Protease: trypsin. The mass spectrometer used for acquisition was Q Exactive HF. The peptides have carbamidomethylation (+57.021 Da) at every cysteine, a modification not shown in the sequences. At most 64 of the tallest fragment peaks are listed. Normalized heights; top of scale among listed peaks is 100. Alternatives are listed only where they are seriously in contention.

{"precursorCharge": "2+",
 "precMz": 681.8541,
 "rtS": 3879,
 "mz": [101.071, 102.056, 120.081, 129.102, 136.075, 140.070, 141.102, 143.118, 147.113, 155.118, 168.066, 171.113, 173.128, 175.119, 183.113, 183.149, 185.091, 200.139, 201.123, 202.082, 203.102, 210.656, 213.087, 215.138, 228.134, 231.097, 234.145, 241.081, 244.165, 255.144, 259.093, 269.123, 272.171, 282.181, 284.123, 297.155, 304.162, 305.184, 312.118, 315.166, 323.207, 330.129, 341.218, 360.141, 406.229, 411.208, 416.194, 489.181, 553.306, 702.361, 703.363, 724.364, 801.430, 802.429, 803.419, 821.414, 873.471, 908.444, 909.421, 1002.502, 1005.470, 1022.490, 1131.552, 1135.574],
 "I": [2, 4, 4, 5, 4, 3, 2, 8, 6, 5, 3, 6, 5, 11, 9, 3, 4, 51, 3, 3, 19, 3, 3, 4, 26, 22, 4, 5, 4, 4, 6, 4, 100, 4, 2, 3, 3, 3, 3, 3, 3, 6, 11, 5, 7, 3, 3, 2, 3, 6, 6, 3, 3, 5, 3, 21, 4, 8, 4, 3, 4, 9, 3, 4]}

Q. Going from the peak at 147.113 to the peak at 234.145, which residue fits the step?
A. The step is 87.032; serine (S) has residue mass 87.032 and matches it.

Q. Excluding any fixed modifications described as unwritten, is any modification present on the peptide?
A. No.

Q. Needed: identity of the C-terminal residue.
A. K (lysine).

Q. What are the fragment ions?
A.
200.14 → a2
228.13 → b2
821.41 → y8
341.22 → b3
1022.49 → y10
908.44 → y9
406.23 → y4
147.11 → y1
129.10 → y1-H2O
269.12 → int PGN
234.15 → y2
1135.57 → y11
120.08 → imm(F)
1005.47 → y10-NH3
323.21 → b3-H2O
305.18 → y3
724.36 → y7
315.17 → int LNS
297.16 → int LNS-H2O
416.19 → int PGNF
411.21 → y8(2+)

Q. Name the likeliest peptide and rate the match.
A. NLLNSPGNFTASK
Chance of being right: 99%
Likely co-fragmented peptide: TEEEAVAMIDPR [z=2] - y1 175.12, b2 231.10, y2 272.17, b3 360.14, b4 489.18, y6 702.36, y7 801.43